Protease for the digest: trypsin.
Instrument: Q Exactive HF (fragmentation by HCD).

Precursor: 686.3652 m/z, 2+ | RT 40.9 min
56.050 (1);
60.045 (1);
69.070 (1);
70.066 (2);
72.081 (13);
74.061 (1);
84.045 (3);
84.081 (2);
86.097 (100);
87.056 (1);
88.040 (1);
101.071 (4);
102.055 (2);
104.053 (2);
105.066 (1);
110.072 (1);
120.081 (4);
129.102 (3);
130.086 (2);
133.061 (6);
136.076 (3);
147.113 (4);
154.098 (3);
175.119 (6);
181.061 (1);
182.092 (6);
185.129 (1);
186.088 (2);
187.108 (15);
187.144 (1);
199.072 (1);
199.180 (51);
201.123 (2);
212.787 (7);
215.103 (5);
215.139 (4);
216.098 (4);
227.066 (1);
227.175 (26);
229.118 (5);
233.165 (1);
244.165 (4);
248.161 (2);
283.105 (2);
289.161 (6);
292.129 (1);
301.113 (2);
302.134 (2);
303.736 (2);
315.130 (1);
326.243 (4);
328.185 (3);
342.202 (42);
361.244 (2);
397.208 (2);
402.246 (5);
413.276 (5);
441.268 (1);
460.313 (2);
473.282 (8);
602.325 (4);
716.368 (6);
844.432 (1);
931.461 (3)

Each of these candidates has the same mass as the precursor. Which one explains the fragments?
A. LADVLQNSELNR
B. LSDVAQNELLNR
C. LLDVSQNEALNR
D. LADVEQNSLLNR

The peptide is LLDVSQNEALNR (C).

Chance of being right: 0.99
Assignments: {"60.045": "S immonium", "72.081": "V immonium", "84.045": "E-H2O immonium", "86.097": "L/I immonium", "87.056": "N immonium", "88.040": "D immonium", "101.071": "Q immonium", "102.055": "E immonium", "175.119": "y1", "185.129": "int. AL", "187.108": "int. VS", "199.180": "a2", "201.123": "int. LD-CO", "215.103": "int. DV", "216.098": "int. SQ", "227.175": "b2", "229.118": "int. LD", "289.161": "y2", "302.134": "int. DVS", "315.130": "int. NEA", "328.185": "int. LDV", "342.202": "b3", "402.246": "y3", "413.276": "a4", "441.268": "b4", "473.282": "y4", "602.325": "y5", "716.368": "y6", "844.432": "y7", "931.461": "y8"}